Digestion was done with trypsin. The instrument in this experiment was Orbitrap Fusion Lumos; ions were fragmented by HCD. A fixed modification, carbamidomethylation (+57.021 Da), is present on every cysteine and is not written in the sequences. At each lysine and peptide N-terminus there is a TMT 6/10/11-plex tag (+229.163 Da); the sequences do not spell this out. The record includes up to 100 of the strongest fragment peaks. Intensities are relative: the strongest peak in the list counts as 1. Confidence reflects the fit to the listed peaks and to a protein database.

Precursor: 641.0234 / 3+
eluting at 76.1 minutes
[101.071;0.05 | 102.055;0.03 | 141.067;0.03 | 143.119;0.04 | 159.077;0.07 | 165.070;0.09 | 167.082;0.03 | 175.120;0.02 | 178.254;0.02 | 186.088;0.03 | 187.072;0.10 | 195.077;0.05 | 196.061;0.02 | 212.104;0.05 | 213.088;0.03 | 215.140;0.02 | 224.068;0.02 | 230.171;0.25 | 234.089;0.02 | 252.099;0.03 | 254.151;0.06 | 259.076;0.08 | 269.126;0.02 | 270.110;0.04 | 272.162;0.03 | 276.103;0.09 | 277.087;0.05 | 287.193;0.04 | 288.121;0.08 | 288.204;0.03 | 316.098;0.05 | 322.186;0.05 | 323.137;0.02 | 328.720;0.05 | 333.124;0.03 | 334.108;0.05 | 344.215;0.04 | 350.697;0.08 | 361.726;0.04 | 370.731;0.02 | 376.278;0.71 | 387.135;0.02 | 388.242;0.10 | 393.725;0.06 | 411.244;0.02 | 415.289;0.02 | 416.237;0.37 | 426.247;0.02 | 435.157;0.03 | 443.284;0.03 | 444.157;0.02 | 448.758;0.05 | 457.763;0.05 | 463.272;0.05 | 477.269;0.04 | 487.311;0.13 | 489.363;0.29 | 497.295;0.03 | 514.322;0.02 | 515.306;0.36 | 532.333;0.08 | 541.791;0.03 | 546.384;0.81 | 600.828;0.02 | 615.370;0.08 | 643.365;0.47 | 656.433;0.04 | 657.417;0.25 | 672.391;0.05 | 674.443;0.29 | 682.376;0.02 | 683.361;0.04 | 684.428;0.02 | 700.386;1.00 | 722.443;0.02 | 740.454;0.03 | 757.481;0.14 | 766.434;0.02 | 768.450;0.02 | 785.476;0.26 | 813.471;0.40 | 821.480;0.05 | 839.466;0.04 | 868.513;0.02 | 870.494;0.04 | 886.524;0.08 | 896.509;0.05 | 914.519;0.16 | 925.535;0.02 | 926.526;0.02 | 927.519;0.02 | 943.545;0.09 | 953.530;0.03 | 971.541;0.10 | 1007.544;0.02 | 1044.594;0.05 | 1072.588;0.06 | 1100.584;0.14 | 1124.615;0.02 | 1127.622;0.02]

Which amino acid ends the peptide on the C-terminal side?
Lysine, written K.

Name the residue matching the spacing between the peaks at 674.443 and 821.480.
They sit 147.037 apart, and that matches methionine (M) with oxidation (residue mass 147.035).

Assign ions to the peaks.
101.071 (imm Q), 102.055 (imm E), 141.067 (int(TG-H2O)), 159.077 (int(TG)), 186.088 (int(QG)), 187.072 (int(GE)), 215.140 (int(LT)), 230.171 (cleaved tag), 254.151 (int(GLT-H2O)), 259.076 (int(EM(ox)-H2O)), 270.110 (int(TGE-H2O)), 272.162 (int(GLT)), 276.103 (int(M(ox)Q)), 277.087 (int(EM(ox))), 287.193 (b1), 288.121 (int(TGE)), 316.098 (int(GEM(ox)-H2O)), 333.124 (int(M(ox)QG)), 334.108 (int(GEM(ox))), 376.278 (y1), 388.242 (a2), 411.244 (y5++), 416.237 (b2), 435.157 (int(TGEM(ox))), 487.311 (a3), 489.363 (y2), 497.295 (b3-H2O), 515.306 (b3), 546.384 (y3), 615.370 (a4), 643.365 (b4), 656.433 (y4-H2O), 657.417 (y4-NH3), 672.391 (a5), 674.443 (y4), 682.376 (b5-H2O), 683.361 (b5-NH3), 700.386 (b5), 757.481 (y5-CH4SO), 785.476 (a6), 813.471 (b6), 821.480 (y5), 886.524 (a7), 896.509 (b7-H2O), 914.519 (b7), 943.545 (a8), 953.530 (b8-H2O), 971.541 (b8), 1007.544 (y7), 1044.594 (y8-CH4SO), 1072.588 (a9), 1100.584 (b9)

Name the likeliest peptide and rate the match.
GEVQGLTGEM(ox)QGLK, 99%

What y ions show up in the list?
y1, y2, y3, y4, y5 and y7.

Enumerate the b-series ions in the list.
b1, b2, b3, b4, b5, b6, b7, b8 and b9.

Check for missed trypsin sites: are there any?
No site was missed.

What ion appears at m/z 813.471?
Ion b6 is the peak at m/z 813.471: the first 6 residues (GEVQGL), charge 1+.